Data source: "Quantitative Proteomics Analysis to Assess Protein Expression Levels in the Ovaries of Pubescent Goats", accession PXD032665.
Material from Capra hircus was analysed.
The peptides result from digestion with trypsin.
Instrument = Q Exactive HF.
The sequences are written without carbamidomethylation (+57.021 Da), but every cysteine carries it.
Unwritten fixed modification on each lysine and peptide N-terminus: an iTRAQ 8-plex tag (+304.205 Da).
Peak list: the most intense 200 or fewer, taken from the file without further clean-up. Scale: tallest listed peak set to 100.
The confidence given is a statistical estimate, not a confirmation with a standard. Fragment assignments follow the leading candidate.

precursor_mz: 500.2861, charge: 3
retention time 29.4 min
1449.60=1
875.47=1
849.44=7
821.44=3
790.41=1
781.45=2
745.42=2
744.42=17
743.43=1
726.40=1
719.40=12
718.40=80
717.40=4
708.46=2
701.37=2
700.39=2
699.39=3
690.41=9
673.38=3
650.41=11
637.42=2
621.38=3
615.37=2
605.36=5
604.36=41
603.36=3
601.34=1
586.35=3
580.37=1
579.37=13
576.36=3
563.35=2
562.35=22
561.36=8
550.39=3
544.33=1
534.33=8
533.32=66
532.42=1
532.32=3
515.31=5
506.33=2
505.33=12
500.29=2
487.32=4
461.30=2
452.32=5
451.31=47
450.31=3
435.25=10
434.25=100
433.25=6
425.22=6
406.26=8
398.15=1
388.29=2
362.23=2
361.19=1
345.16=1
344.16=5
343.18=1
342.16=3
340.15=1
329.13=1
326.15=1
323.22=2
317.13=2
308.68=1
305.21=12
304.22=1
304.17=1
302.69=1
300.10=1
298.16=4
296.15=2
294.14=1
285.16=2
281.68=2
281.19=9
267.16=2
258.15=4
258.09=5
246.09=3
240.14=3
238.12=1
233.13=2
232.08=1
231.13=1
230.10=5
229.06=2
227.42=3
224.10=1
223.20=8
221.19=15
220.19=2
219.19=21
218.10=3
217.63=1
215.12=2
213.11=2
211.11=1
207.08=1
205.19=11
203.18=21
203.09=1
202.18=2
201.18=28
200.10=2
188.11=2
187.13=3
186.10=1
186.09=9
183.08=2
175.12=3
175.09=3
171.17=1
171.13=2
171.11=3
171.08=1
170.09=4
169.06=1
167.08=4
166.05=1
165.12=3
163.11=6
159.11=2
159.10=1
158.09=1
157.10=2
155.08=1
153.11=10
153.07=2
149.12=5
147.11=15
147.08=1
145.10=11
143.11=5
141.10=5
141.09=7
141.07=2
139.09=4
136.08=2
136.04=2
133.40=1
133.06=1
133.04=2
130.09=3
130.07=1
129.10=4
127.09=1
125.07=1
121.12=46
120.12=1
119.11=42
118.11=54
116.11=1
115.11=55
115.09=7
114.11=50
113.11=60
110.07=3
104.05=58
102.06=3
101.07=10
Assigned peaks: 451.31 y1 +K, 579.37 y2 +Q, 650.41 y3 +A, 781.45 y4 +M, 434.25 b1 +E, 533.32 b2 +V, 604.36 b3 +A, 718.40 b4 +N, 849.44 b5 +M, 561.36 y2-H2O, 562.35 y2-NH3, 515.31 b2-H2O, 586.35 b3-H2O, 700.39 b4-H2O, 701.37 b4-NH3, 406.26 a1, 505.33 a2, 576.36 a3, 690.41 a4, 821.44 a5, 158.09 int(AN-CO), 171.11 int(VA), 186.09 int(AN), 200.10 int(AQ), 317.13 int(ANM), 101.07 imm Q, 102.06 imm E, 104.05 imm M, 305.21 whole tag, 113.11 tag reporter, 114.11 tag reporter, 115.11 tag reporter, 116.11 tag reporter, 118.11 tag reporter, 119.11 tag reporter, 120.12 tag reporter, 121.12 tag reporter, 435.25 b1 isotope, 452.32 y1 isotope, 506.33 a2 isotope, 534.33 b2 isotope, 563.35 y2-NH3 isotope, 605.36 b3 isotope, 719.40 b4 isotope
Best match: EVANMAQK (confidence 99%)
Formula: C50[13C]14H111N17[15N]2O19S; Monoisotopic mass: 1497.8435 Da; Precursor mass error: -4.7 ppm; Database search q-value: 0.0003; Measured neutral mass: 1497.836 Da; Order not shown by the fragments: none